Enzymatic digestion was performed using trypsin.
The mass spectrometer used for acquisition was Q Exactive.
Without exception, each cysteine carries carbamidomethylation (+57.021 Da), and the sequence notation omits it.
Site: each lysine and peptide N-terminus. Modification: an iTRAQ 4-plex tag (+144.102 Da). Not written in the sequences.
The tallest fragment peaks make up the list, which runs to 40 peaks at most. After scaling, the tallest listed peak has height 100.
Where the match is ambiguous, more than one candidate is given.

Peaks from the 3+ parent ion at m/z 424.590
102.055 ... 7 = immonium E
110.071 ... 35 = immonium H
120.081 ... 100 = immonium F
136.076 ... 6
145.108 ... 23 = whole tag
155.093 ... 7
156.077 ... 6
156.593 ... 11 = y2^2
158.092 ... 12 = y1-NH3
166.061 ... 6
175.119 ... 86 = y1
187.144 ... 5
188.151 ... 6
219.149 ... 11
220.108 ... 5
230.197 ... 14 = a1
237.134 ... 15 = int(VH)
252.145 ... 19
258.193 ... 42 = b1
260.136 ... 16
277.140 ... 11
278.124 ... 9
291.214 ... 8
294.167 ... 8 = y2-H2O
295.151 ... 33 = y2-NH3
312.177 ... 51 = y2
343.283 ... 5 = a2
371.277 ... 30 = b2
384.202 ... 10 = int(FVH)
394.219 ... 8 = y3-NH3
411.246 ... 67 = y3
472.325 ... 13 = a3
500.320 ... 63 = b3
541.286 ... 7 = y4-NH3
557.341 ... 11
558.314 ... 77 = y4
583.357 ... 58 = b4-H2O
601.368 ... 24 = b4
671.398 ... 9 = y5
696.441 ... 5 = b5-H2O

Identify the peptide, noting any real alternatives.
LLETLFVHR, probability 99%

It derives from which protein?
Very-long-chain enoyl-CoA reductase (Tecr, Q9CY27), residues 142 to 150.

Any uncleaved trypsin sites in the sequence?
Zero.

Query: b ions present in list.
b1, b2, b3 and b4.

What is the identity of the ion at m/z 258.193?
The signal at m/z 258.193 corresponds to b1, namely the first residue (L), charge 1+.